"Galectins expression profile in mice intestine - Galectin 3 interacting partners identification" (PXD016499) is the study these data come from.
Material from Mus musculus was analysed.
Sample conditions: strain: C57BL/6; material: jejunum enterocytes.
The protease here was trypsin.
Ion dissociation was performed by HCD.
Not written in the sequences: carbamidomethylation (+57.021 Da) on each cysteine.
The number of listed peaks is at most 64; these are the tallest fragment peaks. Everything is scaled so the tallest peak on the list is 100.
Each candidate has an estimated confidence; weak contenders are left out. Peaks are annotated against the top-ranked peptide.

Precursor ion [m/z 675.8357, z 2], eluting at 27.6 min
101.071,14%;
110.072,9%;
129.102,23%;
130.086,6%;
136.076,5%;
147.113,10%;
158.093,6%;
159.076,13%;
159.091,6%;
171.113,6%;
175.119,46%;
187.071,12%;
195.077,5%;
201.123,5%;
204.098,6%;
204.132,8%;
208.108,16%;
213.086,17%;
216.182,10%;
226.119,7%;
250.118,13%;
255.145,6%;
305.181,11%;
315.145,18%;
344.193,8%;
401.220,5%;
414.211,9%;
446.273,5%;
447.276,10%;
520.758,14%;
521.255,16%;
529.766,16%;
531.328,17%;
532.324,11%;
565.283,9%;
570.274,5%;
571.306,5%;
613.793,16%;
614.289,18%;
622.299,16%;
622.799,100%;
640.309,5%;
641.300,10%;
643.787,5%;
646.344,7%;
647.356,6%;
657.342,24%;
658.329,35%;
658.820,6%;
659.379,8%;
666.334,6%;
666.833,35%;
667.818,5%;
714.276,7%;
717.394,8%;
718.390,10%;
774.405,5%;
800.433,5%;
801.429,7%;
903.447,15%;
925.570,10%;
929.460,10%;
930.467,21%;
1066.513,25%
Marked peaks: 136.076 -> imm. Y, 158.093 -> y1-NH3+, 175.119 -> y1+, 659.379 -> y5+, 774.405 -> y6+, 903.447 -> y7+, 1066.513 -> y8+
Putative peptide: (+42.01)-NKYEDEINKR [85%]
Elemental formula: C57H91N17O21 | Calculated monoisotopic mass: 1349.6575 Da | Mass error: -0.5 ppm | Share of listed intensity explained: 13% | Backbone bonds with an ion: 5 of 9 | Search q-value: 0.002 | Observed mass: 1349.657 Da | Order taken from the database: N1-K2, E6-K9